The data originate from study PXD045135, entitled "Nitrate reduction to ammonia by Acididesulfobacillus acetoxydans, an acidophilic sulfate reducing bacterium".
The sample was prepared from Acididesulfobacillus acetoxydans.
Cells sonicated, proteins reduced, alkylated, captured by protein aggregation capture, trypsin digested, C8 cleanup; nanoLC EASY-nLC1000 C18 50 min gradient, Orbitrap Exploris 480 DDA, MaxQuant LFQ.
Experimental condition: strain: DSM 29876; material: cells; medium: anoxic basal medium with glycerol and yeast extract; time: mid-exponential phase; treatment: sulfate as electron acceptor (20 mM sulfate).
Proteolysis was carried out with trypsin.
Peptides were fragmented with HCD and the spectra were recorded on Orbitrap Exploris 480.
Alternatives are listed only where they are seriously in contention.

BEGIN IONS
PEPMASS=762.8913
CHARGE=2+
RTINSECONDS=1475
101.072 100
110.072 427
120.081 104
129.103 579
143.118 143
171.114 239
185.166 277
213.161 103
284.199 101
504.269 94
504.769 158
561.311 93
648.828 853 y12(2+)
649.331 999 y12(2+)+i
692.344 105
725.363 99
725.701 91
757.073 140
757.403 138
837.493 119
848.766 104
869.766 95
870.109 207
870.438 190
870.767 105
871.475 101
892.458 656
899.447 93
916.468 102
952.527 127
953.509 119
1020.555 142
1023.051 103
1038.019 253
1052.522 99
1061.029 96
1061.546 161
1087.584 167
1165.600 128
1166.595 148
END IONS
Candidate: EVPPLEIAGEEEGR, weak, 60%
Neutral mass: 1523.768 Da